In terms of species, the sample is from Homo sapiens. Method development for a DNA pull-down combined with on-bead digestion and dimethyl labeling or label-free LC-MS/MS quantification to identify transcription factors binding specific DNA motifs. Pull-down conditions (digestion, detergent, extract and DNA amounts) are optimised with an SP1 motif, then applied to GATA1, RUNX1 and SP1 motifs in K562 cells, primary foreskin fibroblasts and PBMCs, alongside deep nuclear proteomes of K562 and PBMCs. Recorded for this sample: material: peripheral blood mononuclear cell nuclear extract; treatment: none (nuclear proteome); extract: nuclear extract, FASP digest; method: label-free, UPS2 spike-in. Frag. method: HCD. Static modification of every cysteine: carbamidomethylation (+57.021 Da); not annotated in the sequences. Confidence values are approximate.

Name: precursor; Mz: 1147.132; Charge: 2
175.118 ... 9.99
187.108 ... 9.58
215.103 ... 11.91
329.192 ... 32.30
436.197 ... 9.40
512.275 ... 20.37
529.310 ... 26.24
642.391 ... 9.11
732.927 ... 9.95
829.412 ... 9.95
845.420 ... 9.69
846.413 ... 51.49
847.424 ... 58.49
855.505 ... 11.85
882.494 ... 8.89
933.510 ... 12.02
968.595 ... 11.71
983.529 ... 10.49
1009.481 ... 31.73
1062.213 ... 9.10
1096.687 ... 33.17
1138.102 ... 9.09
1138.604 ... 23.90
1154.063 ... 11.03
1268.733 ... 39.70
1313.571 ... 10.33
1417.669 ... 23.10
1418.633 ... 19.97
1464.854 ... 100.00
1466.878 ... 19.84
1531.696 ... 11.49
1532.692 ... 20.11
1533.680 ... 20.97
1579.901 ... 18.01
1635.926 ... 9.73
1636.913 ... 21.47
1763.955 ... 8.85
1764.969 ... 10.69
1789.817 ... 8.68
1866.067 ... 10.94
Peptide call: DVLTTGAGNPVGDKLNVITVGPR [secure]
Modifications: none
Share of listed intensity explained: 54%
Cleavages seen: 14 of 22
Protein match: Catalase (CAT, P04040)
Residues: 25-47
Measured neutral mass: 2292.249 Da
Assigned peaks: 175.118 (y1) | 187.108 (a2) | 215.103 (b2) | 329.192 (y3) | 512.275 (b5-H2O) | 529.310 (y5) | 642.391 (y6) | 732.927 (y14++) | 829.412 (b9) | 855.505 (y8) | 882.494 (y18++) | 933.510 (b19++) | 968.595 (y9) | 983.529 (y20++) | 1096.687 (y10) | 1138.102 (parent-H2O++) | 1138.604 (parent-NH3++) | 1268.733 (y12) | 1464.854 (y14) | 1635.926 (y16) | 1763.955 (y18) | 1764.969 (b18)